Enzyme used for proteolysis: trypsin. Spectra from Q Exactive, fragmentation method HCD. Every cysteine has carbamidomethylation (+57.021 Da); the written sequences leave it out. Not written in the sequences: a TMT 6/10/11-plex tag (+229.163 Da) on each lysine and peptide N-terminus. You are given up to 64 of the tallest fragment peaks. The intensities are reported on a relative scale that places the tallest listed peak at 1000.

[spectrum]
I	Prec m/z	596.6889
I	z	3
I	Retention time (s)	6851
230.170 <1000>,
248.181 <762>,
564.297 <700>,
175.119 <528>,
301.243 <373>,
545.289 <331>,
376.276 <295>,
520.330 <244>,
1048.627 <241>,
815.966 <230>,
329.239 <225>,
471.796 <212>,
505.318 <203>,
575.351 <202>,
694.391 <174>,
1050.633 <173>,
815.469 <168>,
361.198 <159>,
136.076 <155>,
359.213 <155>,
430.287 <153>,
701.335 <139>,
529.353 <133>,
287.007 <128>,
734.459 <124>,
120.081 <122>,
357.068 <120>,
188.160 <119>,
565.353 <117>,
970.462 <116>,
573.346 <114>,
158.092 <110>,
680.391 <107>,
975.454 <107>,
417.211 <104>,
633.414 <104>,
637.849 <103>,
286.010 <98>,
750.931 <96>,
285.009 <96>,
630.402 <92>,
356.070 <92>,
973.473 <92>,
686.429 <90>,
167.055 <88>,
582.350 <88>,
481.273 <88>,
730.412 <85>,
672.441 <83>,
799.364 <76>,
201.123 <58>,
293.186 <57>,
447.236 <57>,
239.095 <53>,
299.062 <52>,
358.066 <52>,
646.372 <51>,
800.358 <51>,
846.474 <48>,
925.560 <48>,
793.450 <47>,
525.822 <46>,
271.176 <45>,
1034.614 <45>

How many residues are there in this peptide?
Number of residues: 15.

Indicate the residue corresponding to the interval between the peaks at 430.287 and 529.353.
The gap comes to 99.066. The residue that fits is valine (V), residue mass 99.068.

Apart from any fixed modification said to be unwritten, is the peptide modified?
No modifications to list.

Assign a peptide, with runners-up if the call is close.
1. VTVTSEGGRGTLIIR (0.99)

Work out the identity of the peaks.
- 175.119: y1
- 672.441: y6
- 471.796: y9++
- 730.412: y14++
- 329.239: b1
- 430.287: b2
- 529.353: b3
- 630.402: b4
- 846.474: b6
- 637.849: b11++
- 694.391: b12++
- 750.931: b13++
- 158.092: y1-NH3
- 271.176: y2-NH3
- 925.560: y9-NH3
- 301.243: a1
- 230.170: intact tag

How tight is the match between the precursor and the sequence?
The calculated m/z comes out at 596.6895, for an error of -1.1 ppm.